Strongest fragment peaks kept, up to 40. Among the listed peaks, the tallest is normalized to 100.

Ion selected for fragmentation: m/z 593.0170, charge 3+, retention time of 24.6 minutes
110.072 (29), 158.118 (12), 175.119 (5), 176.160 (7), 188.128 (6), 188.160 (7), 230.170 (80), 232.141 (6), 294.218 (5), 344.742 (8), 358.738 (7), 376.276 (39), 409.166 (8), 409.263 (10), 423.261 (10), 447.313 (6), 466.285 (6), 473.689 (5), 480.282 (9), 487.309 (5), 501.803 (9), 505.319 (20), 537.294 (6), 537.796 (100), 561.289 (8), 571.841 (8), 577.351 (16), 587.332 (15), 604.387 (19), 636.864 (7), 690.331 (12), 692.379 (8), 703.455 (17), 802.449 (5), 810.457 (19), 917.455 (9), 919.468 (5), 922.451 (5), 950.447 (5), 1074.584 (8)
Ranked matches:
1. [TMT6plex]-K[TMT6plex]EENDVVEK[TMT6plex] (99%)
Modified residues: a TMT 6/10/11-plex tag on the N-terminus, a TMT 6/10/11-plex tag on K1 and a TMT 6/10/11-plex tag on K9; Calculated mass: 1776.0238 Da; Error: +3.0 ppm; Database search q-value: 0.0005; From protein: Sorting nexin-8 (Snx8, Q8CFD4); Taxon: Mus musculus; Measured neutral mass: 1776.029 Da; Order taken from the database: none
Identified fragments:
110.072 29 ?
158.118 12 ?
175.119 5 ?
176.160 7 ?
188.128 6 ?
188.160 7 ?
230.170 80 whole tag
232.141 6 ?
294.218 5 b1++
344.742 8 ?
358.738 7 b2++
376.276 39 y1
409.166 8 ?
409.263 10 ?
423.261 10 b3++
447.313 6 ?
466.285 6 ?
473.689 5 ?
480.282 9 b4++
487.309 5 y2-H2O
501.803 9 ?
505.319 20 y2
537.294 6 ?
537.796 100 b5++
561.289 8 ?
571.841 8 ?
577.351 16 ?
587.332 15 b6++
604.387 19 y3
636.864 7 b7++
690.331 12 ?
692.379 8 b8-H2O++
703.455 17 y4
802.449 5 ?
810.457 19 ?
917.455 9 ?
919.468 5 ?
922.451 5 ?
950.447 5 ?
1074.584 8 b5

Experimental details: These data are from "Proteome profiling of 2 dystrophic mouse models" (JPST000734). Sample source (organism): Mus musculus. Sample details: strain: C57BL/6 background; material: tibialis anterior muscle; health: mixed: healthy and Duchenne muscular dystrophy models; multiplexed genotypes: wild type, mdx, mdx52 (3 mice each); fraction: IEF fraction 47. Proteins were digested with trypsin. The measurements used Q Exactive as the mass spectrometer and HCD for fragmentation.